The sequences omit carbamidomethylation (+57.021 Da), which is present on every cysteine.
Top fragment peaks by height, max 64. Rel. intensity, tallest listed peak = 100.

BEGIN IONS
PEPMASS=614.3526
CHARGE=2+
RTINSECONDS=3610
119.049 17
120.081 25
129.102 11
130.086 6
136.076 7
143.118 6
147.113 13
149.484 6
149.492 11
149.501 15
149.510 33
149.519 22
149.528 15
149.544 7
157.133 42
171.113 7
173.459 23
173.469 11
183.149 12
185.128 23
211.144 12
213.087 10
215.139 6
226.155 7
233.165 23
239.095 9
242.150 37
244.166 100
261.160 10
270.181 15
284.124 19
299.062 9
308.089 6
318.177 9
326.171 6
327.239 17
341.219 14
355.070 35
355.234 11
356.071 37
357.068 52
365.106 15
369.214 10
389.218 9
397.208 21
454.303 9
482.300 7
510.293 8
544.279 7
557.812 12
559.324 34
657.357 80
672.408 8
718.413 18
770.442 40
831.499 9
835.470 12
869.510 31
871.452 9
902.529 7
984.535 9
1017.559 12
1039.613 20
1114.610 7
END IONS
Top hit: LPDAIFIVDPK
Match probability: 0.50
Alternative assignments: IPDAIFIVDPK (confidence 0.50)
Observed mass: 1226.691 Da
Fragment annotation for the first candidate: y1 = 147.113, y2 = 244.166, y6 = 718.413, y7 = 831.499, y8 = 902.529, y9 = 1017.559, y10 = 1114.610, y10(2+) = 557.812, b2 = 211.144, b3 = 326.171, b4 = 397.208, b5 = 510.293, b6 = 657.357, b7 = 770.442, b8 = 869.510, b9 = 984.535, y1-H2O = 129.102, y1-NH3 = 130.086, y2-H2O = 226.155, a2 = 183.149, a4 = 369.214, a5 = 482.300, internal PDA = 284.124, internal PDAIF = 544.279, imm F = 120.081

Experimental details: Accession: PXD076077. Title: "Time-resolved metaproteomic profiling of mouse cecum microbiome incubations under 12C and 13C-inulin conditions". Cecal microbial cells incubated anaerobically at 37 °C in 10-fold diluted Gifu medium with 4 g/l inulin or U-13C-inulin; proteins trypsin-digested; label-free DDA LC-MS/MS on Orbitrap Fusion. Digested with trypsin. Precursors were fragmented using HCD; instrument: Orbitrap Fusion.